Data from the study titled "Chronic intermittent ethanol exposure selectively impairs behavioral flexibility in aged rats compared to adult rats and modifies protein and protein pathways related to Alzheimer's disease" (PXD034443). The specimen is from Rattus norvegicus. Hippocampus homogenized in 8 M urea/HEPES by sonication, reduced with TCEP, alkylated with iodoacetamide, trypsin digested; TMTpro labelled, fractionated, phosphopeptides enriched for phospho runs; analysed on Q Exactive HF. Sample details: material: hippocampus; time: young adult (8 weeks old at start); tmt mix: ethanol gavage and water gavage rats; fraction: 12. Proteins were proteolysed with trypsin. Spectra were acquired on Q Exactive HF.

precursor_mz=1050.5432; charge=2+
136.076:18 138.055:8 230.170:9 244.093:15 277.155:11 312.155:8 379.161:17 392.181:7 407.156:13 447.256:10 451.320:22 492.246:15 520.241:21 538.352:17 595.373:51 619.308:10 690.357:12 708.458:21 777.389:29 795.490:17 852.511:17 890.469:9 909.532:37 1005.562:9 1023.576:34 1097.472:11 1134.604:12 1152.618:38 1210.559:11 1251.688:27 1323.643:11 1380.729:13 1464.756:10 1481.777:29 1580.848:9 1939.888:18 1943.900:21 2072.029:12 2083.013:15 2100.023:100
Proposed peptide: GADYLVTEVENGGSLGSK[+304.2071]
Conf.: 0.99
Calculated monoisotopic mass: 2099.0707 Da
Precursor error: +0.5 ppm
Matched intensity: 63%
Neutral mass: 2099.072 Da
What each peak is:
- 136.08: immonium Y
- 244.09: b3+
- 277.16: internal-YL
- 379.16: a4+
- 392.18: internal-DYL
- 407.16: b4+
- 451.32: y1+
- 492.25: a5+
- 520.24: b5+
- 538.35: y2+
- 595.37: y3+
- 619.31: b6+
- 708.46: y4+
- 795.49: y5+
- 852.51: y6+
- 909.53: y7+
- 1005.56: y8-H2O+
- 1023.58: y8+
- 1134.60: y9-H2O+
- 1152.62: y9+
- 1251.69: y10+
- 1380.73: y11+
- 1464.76: y12-NH3+
- 1481.78: y12+
- 1580.85: y13+